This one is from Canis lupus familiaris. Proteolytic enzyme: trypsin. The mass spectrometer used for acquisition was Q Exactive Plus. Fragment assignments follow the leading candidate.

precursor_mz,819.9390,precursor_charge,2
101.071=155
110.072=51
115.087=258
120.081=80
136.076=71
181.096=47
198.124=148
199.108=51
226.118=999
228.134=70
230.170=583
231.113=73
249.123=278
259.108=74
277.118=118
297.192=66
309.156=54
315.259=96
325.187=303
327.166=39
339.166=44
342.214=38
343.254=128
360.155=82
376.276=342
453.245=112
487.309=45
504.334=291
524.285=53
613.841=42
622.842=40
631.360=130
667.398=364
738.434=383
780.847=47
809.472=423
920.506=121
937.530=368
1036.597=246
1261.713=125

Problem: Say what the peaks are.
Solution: 376.28 is y1, 504.33 is y2, 667.40 is y3, 738.43 is y4, 809.47 is y5, 937.53 is y6, 1036.60 is y7, 1261.71 is y9, 631.36 is y9++, 277.12 is b2, 487.31 is y2-NH3, 920.51 is y6-NH3, 622.84 is y9-NH3++, 259.11 is b2-H2O, 360.16 is b3-H2O, 249.12 is a2, 181.10 is internal TP-H2O, 198.12 is internal PQ-CO, 199.11 is internal TP, 226.12 is internal PQ, 228.13 is internal QV, 309.16 is internal TPQ-H2O, 325.19 is internal PQV, 327.17 is internal TPQ, 453.25 is internal PQVQ, 524.29 is internal PQVQA, 101.07 is Imm-Q, 120.08 is Imm-F, 136.08 is Imm-Y, 230.17 is cleaved tag

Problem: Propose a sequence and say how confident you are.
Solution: EFTPQVQAAYQK[TMT6plex]
Estimated confidence: 0.99

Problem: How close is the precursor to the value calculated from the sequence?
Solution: m/z (calc) = 819.9381; error = +1.1 ppm.

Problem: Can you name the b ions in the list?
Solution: b2.

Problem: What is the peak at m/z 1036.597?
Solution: The peak at m/z 1036.597 comes from y7, that is, the last 7 residues (VQAAYQK), charge 1+.

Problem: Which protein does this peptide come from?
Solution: Hemoglobin subunit beta (HBB, P60524), residues 121 to 132; the same sequence is also encoded elsewhere (other genes: 1).